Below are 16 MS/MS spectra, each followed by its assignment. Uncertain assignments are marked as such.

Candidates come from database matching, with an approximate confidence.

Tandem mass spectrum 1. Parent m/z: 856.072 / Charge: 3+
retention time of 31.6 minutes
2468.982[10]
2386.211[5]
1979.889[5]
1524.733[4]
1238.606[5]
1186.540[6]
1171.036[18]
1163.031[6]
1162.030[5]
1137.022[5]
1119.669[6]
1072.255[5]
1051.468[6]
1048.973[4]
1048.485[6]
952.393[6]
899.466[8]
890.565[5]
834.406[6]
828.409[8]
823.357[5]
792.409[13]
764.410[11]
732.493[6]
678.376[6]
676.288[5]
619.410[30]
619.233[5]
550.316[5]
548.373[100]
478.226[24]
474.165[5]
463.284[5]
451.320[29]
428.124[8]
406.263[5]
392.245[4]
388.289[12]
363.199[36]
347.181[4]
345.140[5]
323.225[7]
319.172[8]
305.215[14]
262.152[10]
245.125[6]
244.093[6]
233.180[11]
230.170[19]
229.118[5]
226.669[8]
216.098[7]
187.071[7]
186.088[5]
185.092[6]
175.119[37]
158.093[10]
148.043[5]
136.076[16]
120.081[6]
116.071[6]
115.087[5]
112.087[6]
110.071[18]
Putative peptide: (+304.21)-TGSQGQCTQVRVEFM(+15.99)DDTSR via the M+1 peak [high]
Explained intensity: 28%; Bonds covered: 8 of 19
Assigned peaks:
175.12 y1
262.15 y2
363.20 y3
478.23 y4
406.26 b1
463.28 b2
550.32 b3
678.38 b4
158.09 y1-NH3
245.13 y2-NH3
676.29 y6-CH4SO
823.36 y7-CH4SO
1051.47 y9-CH4SO
834.41 precursor-CH4SO^3
112.09 Imm-R-NH3
120.08 Imm-F
305.22 tag ion

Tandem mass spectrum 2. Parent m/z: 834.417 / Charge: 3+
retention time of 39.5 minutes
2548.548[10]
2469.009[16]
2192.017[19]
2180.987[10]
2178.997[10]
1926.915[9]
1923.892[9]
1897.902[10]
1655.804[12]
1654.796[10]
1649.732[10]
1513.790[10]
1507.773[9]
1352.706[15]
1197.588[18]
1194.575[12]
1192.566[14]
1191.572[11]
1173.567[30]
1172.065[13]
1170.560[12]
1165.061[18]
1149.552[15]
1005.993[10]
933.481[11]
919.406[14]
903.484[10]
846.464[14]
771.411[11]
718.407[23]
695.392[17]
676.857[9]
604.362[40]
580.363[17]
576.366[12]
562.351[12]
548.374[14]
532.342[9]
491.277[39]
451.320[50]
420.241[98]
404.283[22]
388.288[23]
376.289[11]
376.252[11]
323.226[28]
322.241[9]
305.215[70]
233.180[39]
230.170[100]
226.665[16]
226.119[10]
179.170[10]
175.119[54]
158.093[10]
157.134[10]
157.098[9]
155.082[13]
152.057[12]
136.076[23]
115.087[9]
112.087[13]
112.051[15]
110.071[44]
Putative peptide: (+304.21)-DAINQGMDEELERDEK(+304.21) via the M+1 peak [high]
Explained intensity: 35%; Bonds covered: 10 of 15
Assigned peaks:
451.32 y1
580.36 y2
695.39 y3
1654.80 y11
420.24 b1
491.28 b2
604.36 b3
718.41 b4
846.46 b5
903.48 b6
1149.55 b8
562.35 y2-H2O
576.37 a3
112.09 Imm-R-NH3
305.22 tag ion
1655.80 y11 M+1

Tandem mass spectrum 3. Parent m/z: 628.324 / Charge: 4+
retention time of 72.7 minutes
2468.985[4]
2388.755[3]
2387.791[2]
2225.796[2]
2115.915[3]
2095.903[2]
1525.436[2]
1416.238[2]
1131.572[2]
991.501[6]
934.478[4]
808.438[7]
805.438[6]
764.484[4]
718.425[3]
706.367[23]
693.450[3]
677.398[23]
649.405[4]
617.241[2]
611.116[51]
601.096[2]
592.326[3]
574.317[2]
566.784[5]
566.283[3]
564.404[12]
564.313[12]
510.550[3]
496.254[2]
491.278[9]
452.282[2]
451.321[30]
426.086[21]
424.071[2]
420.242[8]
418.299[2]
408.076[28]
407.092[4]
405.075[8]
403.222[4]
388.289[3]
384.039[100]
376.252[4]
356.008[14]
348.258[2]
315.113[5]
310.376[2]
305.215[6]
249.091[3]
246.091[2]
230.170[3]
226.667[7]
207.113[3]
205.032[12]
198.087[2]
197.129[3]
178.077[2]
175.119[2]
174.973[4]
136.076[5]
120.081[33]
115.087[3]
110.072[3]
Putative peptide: (+304.21)-N(+0.98)ATNVEQSFMTM(+15.99)AAEIK(+304.21) [low]; or (+304.21)-N(+0.98)ATNVEQSFM(+15.99)TMAAEIK(+304.21) [low]
The peaks do not settle the modification site.
Assigned peaks (top candidate):
451.32 y1
564.40 y2
693.45 y3
764.48 y4
420.24 b1
491.28 b2
592.33 b3
706.37 b4
805.44 b5
934.48 b6
574.32 b3-H2O
120.08 Imm-F
305.22 tag ion

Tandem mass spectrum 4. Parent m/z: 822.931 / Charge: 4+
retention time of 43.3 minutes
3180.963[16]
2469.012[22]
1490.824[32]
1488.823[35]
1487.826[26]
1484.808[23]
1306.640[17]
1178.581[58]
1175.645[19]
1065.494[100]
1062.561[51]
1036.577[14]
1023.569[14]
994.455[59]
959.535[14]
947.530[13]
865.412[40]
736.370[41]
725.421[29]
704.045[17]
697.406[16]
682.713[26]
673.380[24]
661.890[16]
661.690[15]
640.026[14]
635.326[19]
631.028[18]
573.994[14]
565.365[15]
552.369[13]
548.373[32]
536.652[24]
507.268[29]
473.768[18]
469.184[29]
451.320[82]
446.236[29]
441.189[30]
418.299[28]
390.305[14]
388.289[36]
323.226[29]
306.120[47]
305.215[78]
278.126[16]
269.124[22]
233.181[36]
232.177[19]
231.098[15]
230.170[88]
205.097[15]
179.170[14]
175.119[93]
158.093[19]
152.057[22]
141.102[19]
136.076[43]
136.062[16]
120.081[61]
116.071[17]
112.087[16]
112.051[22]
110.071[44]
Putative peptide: (+304.21)-RLQEDK(+304.21)EQM(+15.99)AQQLAEETQGFQR via the M+1 peak [high]
Explained intensity: 34%; Bonds covered: 10 of 21
Assigned peaks:
175.12 y1
507.27 y4
635.33 y5
736.37 y6
865.41 y7
994.46 y8
1065.49 y9
1178.58 y10
1306.64 y11
473.77 b5^2
704.05 b12^3
158.09 y1-NH3
112.09 Imm-R-NH3
120.08 Imm-F
305.22 tag ion

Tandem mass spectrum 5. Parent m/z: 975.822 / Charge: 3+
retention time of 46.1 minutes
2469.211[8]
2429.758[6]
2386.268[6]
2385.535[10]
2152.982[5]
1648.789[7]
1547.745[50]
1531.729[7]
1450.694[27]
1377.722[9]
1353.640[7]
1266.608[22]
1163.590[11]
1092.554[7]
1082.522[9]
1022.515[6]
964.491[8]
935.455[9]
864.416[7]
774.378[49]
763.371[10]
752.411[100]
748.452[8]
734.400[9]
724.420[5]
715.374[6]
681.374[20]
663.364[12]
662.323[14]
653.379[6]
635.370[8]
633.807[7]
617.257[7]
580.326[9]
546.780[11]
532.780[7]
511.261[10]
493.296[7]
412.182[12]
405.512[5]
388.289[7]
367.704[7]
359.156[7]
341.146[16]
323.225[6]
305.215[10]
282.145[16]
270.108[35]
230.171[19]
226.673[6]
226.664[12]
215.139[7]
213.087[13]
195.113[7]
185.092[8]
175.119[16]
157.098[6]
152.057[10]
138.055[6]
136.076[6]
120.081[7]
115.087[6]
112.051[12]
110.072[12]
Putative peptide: (+304.21)-STSTAPDGAALTPPSPSFATTGASSANR via the M+1 peak [very high]
Explained intensity: 72%; Bonds covered: 18 of 27
Assigned peaks:
175.12 y1
662.32 y7
763.37 y8
864.42 y9
935.46 y10
1082.52 y11
1266.61 y13
633.81 y13^2
1353.64 y14
1450.69 y15
1547.75 y16
774.38 y16^2
1648.79 y17
493.30 b2
580.33 b3
681.37 b4
752.41 b5
964.49 b7
1092.55 b9
1163.59 b10
1377.72 b12
663.36 b4-H2O
734.40 b5-H2O
653.38 a4
724.42 a5
157.10 int. PS-CO
185.09 int. PS
195.11 int. PP
213.09 int. PD
215.14 int. LT
270.11 int. PDG
282.15 int. PPS
341.15 int. APDG
412.18 int. PDGAA
120.08 Imm-F
305.22 tag ion

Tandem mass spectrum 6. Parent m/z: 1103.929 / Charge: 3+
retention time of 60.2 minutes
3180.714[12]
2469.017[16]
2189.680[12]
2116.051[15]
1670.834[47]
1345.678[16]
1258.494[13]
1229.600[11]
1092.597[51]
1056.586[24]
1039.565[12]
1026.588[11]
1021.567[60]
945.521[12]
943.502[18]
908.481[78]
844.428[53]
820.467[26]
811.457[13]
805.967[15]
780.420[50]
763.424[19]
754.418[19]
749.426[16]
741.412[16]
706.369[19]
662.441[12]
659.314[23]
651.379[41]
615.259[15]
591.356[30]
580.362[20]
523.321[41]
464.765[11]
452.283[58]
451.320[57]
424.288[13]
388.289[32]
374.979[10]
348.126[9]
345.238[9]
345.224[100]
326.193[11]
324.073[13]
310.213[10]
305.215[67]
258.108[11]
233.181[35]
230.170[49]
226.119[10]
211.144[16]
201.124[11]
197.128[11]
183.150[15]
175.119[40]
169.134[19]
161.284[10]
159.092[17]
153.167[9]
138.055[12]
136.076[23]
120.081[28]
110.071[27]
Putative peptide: (+304.21)-FAQEQIAPLVSTMDENSK(+304.21)MEK(+304.21) via the M+1 peak [high]
Explained intensity: 38%; Bonds covered: 9 of 20
Assigned peaks:
451.32 y1
580.36 y2
452.28 b1
523.32 b2
651.38 b3
780.42 b4
908.48 b5
1021.57 b6
1092.60 b7
424.29 a1
310.21 int. PLV
763.42 int. ENSK(+304.21)
120.08 Imm-F
305.22 tag ion

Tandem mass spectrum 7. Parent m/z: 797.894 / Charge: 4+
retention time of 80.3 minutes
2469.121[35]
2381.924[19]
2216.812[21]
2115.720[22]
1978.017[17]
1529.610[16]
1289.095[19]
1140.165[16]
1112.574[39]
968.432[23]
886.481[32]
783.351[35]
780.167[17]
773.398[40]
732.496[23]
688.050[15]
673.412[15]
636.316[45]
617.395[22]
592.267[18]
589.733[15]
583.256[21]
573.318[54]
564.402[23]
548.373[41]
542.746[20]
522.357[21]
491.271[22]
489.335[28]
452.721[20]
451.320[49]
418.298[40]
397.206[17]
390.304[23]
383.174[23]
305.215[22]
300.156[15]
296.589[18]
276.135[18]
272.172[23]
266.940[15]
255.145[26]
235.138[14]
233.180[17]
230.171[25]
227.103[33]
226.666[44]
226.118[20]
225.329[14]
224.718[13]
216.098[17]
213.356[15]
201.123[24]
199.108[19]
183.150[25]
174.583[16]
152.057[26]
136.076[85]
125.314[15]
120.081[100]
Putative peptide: (+304.21)-DSEM(+15.99)GQQSLLFQIDYPEIAEGIMPR via the M+1 peak [high]
Explained intensity: 34%; Bonds covered: 8 of 24
Assigned peaks:
272.17 y2
573.32 y5
773.40 y7
886.48 y8
1112.57 y10
636.32 b3
783.35 b4
968.43 b6
255.15 y2-NH3
300.16 int. EGI
120.08 Imm-F
136.08 Imm-Y
305.22 tag ion

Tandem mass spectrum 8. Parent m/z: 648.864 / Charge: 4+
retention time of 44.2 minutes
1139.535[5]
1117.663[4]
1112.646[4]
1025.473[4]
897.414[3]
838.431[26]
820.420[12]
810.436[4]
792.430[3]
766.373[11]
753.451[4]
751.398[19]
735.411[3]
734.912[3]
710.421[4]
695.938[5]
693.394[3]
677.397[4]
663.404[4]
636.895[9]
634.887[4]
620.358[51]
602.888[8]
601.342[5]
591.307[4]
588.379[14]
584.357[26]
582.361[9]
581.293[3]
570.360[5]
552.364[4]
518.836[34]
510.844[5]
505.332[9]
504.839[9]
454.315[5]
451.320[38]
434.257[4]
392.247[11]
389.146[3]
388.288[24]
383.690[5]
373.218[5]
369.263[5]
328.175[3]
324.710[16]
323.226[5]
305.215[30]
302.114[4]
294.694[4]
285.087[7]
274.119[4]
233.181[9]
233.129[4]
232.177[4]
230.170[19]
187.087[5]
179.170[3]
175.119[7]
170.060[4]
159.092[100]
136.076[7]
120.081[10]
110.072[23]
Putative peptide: (+304.21)-K(+304.21)LGEMWNNLNDSEK(+304.21) via the M+2 peak [very low]; or (+304.21)-K(+304.21)LGEMWN(+0.98)NLNDSEK(+304.21) via the M+1 peak [very low]
A deamidated peptide is hard to tell from a heavier isotope of the unmodified one.
Assigned peaks (top candidate):
451.32 y1
369.26 b1^2
454.32 b3^2
518.84 b4^2
584.36 b5^2
677.40 b6^2
159.09 Imm-W
305.22 tag ion

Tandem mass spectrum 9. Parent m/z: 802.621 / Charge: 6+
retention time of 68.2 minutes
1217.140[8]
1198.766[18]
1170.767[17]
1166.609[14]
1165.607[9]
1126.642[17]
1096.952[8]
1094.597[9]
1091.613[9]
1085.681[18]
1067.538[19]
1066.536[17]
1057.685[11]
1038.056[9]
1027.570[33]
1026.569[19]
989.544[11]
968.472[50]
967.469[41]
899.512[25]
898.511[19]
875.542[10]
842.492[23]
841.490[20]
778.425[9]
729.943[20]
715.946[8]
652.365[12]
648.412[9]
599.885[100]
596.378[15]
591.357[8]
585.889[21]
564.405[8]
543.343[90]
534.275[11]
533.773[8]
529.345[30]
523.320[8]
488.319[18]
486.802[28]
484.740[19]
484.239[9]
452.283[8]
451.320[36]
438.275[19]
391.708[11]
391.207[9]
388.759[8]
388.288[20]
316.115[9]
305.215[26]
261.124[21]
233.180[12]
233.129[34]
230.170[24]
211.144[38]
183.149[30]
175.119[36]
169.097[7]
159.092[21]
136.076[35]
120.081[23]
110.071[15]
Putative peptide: (+304.21)-AGRPVTPSLLVDWSMGIAGGMNYLHLHK(+304.21)IIHRDLK(+304.21) via the M+2 peak [very low]; or (+304.21)-AGRPVTPSLLVDWSMGIAGGMN(+0.98)YLHLHK(+304.21)IIHRDLK(+304.21) via the M+1 peak [very low]
A deamidated peptide is hard to tell from a heavier isotope of the unmodified one.
Assigned peaks (top candidate):
451.32 y1
564.41 y2
486.80 y5^2
1085.68 y6
543.34 y6^2
1198.77 y7
599.89 y7^2
110.07 Imm-H
136.08 Imm-Y
159.09 Imm-W
305.22 tag ion

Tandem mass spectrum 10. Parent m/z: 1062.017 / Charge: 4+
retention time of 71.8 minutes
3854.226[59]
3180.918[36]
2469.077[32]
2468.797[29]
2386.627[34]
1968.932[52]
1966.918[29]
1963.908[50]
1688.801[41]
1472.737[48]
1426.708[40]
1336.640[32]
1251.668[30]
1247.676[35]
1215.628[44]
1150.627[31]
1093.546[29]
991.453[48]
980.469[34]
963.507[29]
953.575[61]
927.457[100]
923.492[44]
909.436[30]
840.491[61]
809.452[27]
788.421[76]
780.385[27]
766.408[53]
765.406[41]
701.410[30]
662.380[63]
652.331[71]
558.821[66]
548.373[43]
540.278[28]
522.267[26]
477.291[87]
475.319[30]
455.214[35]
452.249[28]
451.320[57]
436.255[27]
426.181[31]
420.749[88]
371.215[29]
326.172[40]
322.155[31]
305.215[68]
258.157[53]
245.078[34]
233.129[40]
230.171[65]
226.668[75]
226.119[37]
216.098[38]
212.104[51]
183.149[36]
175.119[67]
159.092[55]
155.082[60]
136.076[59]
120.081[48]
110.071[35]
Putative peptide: (+304.21)-QTQFGGLNTPYPGGLNTPYPGGMTPGLMTPGTGELDM(+15.99)R via the M+1 peak [low]; or (+304.21)-QTQFGGLNTPYPGGLN(+0.98)TPYPGGMTPGLMTPGTGELDM(+15.99)R [very low]
A deamidated peptide is hard to tell from a heavier isotope of the unmodified one.
Assigned peaks (top candidate):
175.12 y1
322.16 y2
991.45 y9
662.38 b3
809.45 b4
923.49 b6
1150.63 b8
1251.67 b9
258.16 y2-CH4SO
927.46 y9-CH4SO
1426.71 y14-CH4SO
120.08 Imm-F
136.08 Imm-Y
305.22 tag ion

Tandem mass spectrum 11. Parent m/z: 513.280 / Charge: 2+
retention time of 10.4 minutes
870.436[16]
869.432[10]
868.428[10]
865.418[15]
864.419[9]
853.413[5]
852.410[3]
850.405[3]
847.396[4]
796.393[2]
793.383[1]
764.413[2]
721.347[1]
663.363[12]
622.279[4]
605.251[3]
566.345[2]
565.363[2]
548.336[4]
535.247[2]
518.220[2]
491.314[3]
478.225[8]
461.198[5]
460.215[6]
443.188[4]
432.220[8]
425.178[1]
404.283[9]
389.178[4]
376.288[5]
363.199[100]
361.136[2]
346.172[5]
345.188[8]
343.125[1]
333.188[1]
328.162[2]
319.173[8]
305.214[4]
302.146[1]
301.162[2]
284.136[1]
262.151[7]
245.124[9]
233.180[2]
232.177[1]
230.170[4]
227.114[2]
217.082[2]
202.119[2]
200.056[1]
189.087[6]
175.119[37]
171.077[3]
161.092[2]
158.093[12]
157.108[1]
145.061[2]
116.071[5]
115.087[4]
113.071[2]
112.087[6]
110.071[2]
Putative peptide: (+304.21)-VSGN(+0.98)TSR [very high]
Explained intensity: 66%; Bonds covered: 6 of 6
Assigned peaks:
175.12 y1
262.15 y2
363.20 y3
478.23 y4
535.25 y5
622.28 y6
404.28 b1
491.31 b2
548.34 b3
663.36 b4
764.41 b5
157.11 y1-H2O
158.09 y1-NH3
245.12 y2-NH3
345.19 y3-H2O
346.17 y3-NH3
460.22 y4-H2O
461.20 y4-NH3
518.22 y5-NH3
605.25 y6-NH3
376.29 a1
145.06 int. SG
161.09 int. TS-CO
171.08 int. TS-H2O
189.09 int. TS
217.08 int. N(+0.98)T
361.14 int. SGN(+0.98)T
112.09 Imm-R-NH3
305.21 tag ion

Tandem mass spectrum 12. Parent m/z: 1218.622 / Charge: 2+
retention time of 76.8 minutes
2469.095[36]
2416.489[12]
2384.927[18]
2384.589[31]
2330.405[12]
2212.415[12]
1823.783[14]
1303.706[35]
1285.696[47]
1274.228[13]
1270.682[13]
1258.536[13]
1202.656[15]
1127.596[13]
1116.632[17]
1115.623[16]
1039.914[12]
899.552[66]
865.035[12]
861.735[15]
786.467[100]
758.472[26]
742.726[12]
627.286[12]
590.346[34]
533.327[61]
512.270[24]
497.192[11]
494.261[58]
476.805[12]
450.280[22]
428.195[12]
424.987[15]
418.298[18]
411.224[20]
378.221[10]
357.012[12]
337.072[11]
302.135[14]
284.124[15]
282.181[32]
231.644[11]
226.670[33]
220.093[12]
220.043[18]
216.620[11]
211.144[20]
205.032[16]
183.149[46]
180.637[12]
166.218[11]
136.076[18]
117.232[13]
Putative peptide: (+304.21)-IDGPVISESTPIAETIMASSN [high]
Explained intensity: 47%; Bonds covered: 9 of 20
Assigned peaks:
220.09 y2
418.30 b1
533.33 b2
590.35 b3
786.47 b5
899.55 b6
1115.62 b8
1202.66 b9
1303.71 b10
1285.70 b10-H2O
758.47 a5
282.18 int. PIA
284.12 int. AET-H2O
302.14 int. AET
411.22 int. PIAE
512.27 int. PIAET
1116.63 b8 M+1

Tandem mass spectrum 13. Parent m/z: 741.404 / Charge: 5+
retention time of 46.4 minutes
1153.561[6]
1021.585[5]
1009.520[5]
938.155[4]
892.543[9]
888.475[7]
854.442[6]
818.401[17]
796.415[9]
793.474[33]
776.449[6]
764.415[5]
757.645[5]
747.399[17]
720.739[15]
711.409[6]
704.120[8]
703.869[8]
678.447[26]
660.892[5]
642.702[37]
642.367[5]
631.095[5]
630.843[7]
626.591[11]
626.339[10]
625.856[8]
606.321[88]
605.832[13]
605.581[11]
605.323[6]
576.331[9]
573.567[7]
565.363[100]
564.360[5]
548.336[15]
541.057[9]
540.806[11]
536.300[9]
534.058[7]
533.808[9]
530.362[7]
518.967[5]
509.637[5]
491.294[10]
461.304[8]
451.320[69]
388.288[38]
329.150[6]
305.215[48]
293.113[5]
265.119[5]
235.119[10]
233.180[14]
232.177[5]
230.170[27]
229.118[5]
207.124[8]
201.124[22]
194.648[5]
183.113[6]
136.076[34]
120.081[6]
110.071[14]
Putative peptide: (+304.21)-RFRQQFTQLAGPDMEVGATDLMNILNK(+304.21) via the M+1 peak [very low]; or (+304.21)-GVSQK(+304.21)ENTGQQN(+0.98)AIISPTVLETSEEK(+304.21) via the M+2 peak [very low]; or (+304.21)-GVSQK(+304.21)EN(+0.98)TGQQNAIISPTVLETSEEK(+304.21) via the M+2 peak [very low]
Assigned peaks (top candidate):
451.32 y1
565.36 y2
678.45 y3
892.54 b4
548.34 y2-NH3
625.86 b7-H2O^2
626.34 b7-NH3^2
120.08 Imm-F
305.22 tag ion

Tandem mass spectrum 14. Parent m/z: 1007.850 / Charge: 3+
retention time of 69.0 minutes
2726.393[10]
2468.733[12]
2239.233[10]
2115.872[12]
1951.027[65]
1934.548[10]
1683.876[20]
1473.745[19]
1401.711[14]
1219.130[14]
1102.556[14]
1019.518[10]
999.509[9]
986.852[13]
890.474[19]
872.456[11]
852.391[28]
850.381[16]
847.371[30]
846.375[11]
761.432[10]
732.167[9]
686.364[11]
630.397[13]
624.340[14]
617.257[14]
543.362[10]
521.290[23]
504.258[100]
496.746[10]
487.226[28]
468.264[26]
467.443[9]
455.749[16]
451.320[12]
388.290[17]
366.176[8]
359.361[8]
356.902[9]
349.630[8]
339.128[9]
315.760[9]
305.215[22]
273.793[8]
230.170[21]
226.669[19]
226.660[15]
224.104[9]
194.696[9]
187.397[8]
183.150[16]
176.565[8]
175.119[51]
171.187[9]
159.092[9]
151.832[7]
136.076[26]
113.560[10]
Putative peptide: (+304.21)-TDTGRGN(+0.98)GPLPLGGSGLM(+15.99)EEMSALLAR [high]
Explained intensity: 41%; Bonds covered: 9 of 26
Assigned peaks:
175.12 y1
543.36 y5
630.40 y6
761.43 y7
890.47 y8
1019.52 y9
521.29 b2
504.26 b7^2
686.36 b11^2
1102.56 y10-CH4SO
1473.75 y15-CH4SO
1683.88 y17-CH4SO
1951.03 y20-CH4SO
999.51 y20-NH3^2
305.22 tag ion

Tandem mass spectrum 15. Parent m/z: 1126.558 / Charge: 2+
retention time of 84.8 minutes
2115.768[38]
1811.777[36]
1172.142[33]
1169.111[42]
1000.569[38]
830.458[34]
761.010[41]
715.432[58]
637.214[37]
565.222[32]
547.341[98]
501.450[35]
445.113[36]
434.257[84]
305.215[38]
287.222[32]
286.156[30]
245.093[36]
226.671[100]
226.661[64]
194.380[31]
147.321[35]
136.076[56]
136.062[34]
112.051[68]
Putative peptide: (+304.21)-ELPADLGM(+15.99)ESGDLIEVWG via the M+1 peak [high]
Explained intensity: 30%; Bonds covered: 5 of 17
Assigned peaks:
434.26 b1
547.34 b2
715.43 b4
830.46 b5
1000.57 b7
305.22 tag ion

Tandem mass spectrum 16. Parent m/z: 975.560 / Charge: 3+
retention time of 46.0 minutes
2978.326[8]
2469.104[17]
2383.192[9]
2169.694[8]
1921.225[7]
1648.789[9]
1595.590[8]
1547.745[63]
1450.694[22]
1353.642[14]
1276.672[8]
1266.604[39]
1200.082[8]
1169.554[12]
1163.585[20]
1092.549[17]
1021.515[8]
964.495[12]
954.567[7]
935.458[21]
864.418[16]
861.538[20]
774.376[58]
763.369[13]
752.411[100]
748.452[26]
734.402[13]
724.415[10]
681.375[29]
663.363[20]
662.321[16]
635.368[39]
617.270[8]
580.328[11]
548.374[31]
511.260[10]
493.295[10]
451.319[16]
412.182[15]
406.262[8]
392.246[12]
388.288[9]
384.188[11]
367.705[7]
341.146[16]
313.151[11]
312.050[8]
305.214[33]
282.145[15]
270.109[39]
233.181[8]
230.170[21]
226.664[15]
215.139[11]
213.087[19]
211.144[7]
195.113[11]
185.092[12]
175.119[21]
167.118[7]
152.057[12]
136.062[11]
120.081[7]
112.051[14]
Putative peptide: (+304.21)-TVC(+47.98)K(+304.21)ATTHEIM(+15.99)GPK(+304.21)K(+304.21) [low]
Assigned peaks:
451.32 y1
406.26 b1
580.33 b5^2
681.38 b7^2
1021.52 b13^2
964.50 b12-NH3^2

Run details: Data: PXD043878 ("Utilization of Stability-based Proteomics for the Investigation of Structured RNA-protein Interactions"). Sample from Homo sapiens. Recorded for this sample: strain: LNCaP; material: nuclear lysate. Digestion was done with trypsin. Instrument and fragmentation method: Orbitrap Exploris 480, HCD.